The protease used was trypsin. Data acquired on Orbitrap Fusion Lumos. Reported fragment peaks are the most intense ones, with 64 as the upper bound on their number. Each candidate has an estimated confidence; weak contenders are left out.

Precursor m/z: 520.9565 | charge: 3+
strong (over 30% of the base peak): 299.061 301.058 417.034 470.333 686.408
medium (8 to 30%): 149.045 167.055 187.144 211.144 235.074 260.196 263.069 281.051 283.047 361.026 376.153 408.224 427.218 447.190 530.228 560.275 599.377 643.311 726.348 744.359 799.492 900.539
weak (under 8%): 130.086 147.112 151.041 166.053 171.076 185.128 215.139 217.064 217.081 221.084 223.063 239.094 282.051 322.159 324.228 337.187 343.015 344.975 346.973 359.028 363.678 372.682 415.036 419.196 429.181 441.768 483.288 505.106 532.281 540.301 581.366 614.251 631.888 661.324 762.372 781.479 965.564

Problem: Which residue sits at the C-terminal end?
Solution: K (lysine).

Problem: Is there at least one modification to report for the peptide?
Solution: Yes, specifically deamidation on N1 and oxidation on M2.

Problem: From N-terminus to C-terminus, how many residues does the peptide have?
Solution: A total of 14 residues.

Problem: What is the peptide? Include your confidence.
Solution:
- N(deam)M(ox)LALTTLSEPLIK (99%)

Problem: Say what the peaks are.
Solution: 686.408 y6 | 470.333 y4 | 799.492 y7 | 447.190 b4 | 560.275 b5 | 900.539 y8 | 235.074 a2 | 744.359 b7-18 | 599.377 y5 | 376.153 b3 | 643.311 b6-18 | 263.069 b2 | 187.144 y3^2 | 427.218 internal-LSEP | 260.196 y2 | 211.144 internal-PL | 147.112 y1 | 324.228 internal-PLI | 661.324 b6 | 581.366 y5-18 | 532.281 a5 | 762.372 b7 | 215.139 internal-LT | 185.128 internal-LA | 217.081 internal-SE | 429.181 b4-18 | 130.086 y1-17 | 419.196 a4 | 441.768 y8-18^2 | 781.479 y7-18

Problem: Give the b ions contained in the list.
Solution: b2, b3, b4, b5, b6 and b7.

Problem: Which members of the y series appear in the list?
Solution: y1, y2, y3, y4, y5, y6, y7 and y8.